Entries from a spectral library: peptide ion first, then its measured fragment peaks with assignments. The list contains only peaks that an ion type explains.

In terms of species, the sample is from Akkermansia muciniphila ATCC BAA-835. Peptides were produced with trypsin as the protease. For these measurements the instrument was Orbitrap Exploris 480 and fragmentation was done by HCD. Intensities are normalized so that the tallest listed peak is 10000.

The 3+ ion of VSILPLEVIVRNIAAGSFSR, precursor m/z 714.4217
159.113  266 a2 / 183.149  263 internal-LP-28 / 187.108  531 b2
199.181  180 internal-IL-28 / 201.123  170 internal-SI / 211.144  193 internal-LP
227.175  101 internal-IL / 282.181  2365 b3-18 / 300.192  847 b3
314.207  168 internal-SIL / 340.186  202 internal-PLE / 385.281  262 a4
413.276  257 b4 / 439.254  128 internal-PLEV / 589.329  120 y11(2+)
614.691  136 y17(3+) / 624.310  188 y6 / 645.867  278 y12(2+)
695.400  616 y13(2+) / 759.924  811 y14(2+) / 816.464  544 y15(2+)
855.990  139 y16-18(2+) / 856.484  357 y16-17(2+) / 864.992  10000 y16(2+)
921.536  1830 y17(2+) / 978.076  760 y18(2+) / 1021.594  815 y19(2+)
Match confidence: high, 99%